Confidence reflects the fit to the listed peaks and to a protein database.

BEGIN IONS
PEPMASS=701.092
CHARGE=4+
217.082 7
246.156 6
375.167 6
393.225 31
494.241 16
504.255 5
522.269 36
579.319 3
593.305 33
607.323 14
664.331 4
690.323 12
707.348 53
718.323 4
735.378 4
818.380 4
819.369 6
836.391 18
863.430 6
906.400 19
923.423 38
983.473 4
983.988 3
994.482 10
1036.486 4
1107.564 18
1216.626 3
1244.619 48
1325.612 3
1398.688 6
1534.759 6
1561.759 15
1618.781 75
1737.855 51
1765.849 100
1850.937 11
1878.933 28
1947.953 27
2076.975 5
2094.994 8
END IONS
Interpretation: (cam)-IAVEHGAQMIHPGYGFLSENAEFAR (60%); else IAVEH(cam)GAQMIHPGYGFLSENAEFAR (10%)
Observed mass: 2800.339 Da
Annotated peaks, assuming the first: {"y(2)": 246.156, "y(3)": 393.225, "y(4)": 522.269, "y(5)": 593.305, "y(6)": 707.348, "y(7)": 836.391, "y(8)": 923.423, "b(5)": 607.323, "b(7)": 735.378, "b(8)": 863.430, "b(9)": 994.482, "b(10)": 1107.564, "b(11)": 1244.619, "b(13)": 1398.688, "b(14)": 1561.759, "b(15)": 1618.781, "b(16)": 1765.849, "b(17)": 1878.933, "b(19)": 2094.994, "y(4)-H2O": 504.255, "y(6)-NH3": 690.323, "y(7)-H2O": 818.380, "y(7)-NH3": 819.369, "y(8)-NH3": 906.400, "b(18)-H2O": 1947.953, "a(11)": 1216.626, "a(16)": 1737.855, "a(17)": 1850.937, "int. SE": 217.082, "int. PGYG": 375.167}

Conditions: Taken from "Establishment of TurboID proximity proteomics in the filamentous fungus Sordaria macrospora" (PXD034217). Sample source (organism): Sordaria macrospora. The sample: material: mycelium; medium: Sordaria Westergaard's medium with 50 nM biotin and 40 mg/L arginine; time: 4 days growth; treatment: biotin boost 10 µM, 30 min; extract: biotin affinity purification (Strep-Tactin). Digestion of the proteins employed trypsin. Instrument: Q Exactive HF. Where isotope peaks gave a fragment's charge, it was converted to its singly charged m/z.